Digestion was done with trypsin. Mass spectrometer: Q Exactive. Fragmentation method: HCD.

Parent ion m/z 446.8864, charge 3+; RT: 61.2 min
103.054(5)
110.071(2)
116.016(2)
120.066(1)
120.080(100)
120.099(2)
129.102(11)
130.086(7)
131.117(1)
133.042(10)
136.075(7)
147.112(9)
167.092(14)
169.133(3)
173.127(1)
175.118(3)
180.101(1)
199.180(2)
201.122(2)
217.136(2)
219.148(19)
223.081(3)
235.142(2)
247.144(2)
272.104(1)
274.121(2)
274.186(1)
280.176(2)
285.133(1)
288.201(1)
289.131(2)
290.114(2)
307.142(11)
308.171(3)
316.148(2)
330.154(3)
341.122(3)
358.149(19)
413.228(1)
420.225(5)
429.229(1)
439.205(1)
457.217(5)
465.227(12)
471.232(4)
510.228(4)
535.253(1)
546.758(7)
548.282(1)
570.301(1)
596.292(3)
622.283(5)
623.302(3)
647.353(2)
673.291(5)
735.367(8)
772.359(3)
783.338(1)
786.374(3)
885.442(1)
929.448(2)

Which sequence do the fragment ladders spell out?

At charge 3+, a precursor m/z of 446.8864 gives a neutral mass of 1337.637 Da.

In the y series, reading runs from the C-terminus and begins at water plus a proton (19.018):
y1 147.112: +128.094 = K
y2 307.142: +160.030 = C(+57.02)
y3 420.225: +113.083 = L/I
y4 535.253: +115.028 = D
y5 622.283: +87.030 = S
y6 735.367: +113.084 = L/I
y7 929.448: +194.081 = H(+57.02)
Last y -> MH+ (whole peptide): 409.20 = residues left unassigned

Result: [409.20]H[Carbamidomethyl]LSDLC[Carbamidomethyl]K, incomplete where a mass is shown. Each L may be isoleucine.

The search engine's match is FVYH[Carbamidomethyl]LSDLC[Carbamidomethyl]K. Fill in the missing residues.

The gap of 409.20 is FVY, calculated 409.200.
Its calculated mass is 1337.644 Da, and the precursor gives 1337.637.

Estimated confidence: high
What each peak is: 110.071: imm H | 120.080: imm F | 129.102: y1-H2O | 130.086: y1-NH3 | 133.042: imm C(cam) | 136.075: imm Y | 147.112: y1 | 173.127: internal LS-CO | 201.122: internal LS | 219.148: a2 | 247.144: b2 | 274.121: internal LC[Carbamidomethyl] | 280.176: internal H[Carbamidomethyl]L-CO | 289.131: y2-H2O | 290.114: y2-NH3 | 307.142: y2 | 308.171: internal H[Carbamidomethyl]L | 316.148: internal LSD | 330.154: internal YH[Carbamidomethyl]-CO | 358.149: internal YH[Carbamidomethyl] | 420.225: y3 | 457.217: internal VYH[Carbamidomethyl] | 465.227: y7^2+ | 471.232: internal YH[Carbamidomethyl]L | 510.228: internal H[Carbamidomethyl]LSD | 535.253: y4 | 546.758: y8^2+ | 570.301: internal VYH[Carbamidomethyl]L | 596.292: y9^2+ | 622.283: y5 | 735.367: y6 | 929.448: y7